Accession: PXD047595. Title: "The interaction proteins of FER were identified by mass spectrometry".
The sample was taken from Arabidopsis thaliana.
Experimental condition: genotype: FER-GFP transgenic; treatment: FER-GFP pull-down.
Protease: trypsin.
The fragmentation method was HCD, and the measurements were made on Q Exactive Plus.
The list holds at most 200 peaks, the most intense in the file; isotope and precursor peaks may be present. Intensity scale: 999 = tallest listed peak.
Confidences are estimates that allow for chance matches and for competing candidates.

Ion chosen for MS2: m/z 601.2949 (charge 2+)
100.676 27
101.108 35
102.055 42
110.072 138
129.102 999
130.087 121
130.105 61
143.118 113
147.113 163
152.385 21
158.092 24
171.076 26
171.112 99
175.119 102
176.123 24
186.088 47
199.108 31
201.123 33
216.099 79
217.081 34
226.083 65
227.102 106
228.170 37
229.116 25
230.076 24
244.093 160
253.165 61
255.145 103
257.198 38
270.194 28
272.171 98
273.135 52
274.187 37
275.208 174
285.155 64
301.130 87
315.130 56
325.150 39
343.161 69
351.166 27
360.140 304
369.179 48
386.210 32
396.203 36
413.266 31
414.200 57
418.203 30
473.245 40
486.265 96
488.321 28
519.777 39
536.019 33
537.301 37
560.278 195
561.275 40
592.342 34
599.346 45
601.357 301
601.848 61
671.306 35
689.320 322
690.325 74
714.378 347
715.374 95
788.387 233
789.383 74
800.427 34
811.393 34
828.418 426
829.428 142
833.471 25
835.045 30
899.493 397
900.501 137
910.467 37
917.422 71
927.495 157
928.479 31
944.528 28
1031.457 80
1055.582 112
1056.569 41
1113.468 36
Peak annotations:
175.119 y(1) +R
272.171 y(2) +P
386.210 y(3) +N
473.245 y(4) +S
560.278 y(5) +S
689.320 y(6) +E
788.387 y(7) +V
917.422 y(8) +E
171.112 b(2) +VA
285.155 b(3) +N
414.200 b(4) +E
158.092 y(1)-NH3
255.145 y(2)-NH3
671.306 y(6)-H2O
143.118 a(2)
315.130 ANE internal
325.150 NEV-H2O internal
343.161 NEV internal
102.055 imm. E
176.123 y(1) isotope
690.325 y(6) isotope
Leading candidate: VANEVESSNPR, probability 0.99
Calculated monoisotopic mass: 1200.5735 Da
Error: +1.5 ppm
Explained intensity: 23%
Precursor neutral mass: 1200.575 Da
Stretches of unproven order: V1-A2
Likely interfering peptide: LRSEIDNVKK (2+), giving y(1) 147.113, b(2) 270.194, y(2) 275.208, b(4) 486.265, y(4) 488.321, b(5) 599.346, b(6) 714.378, b(7) 828.418, b(9) 1055.582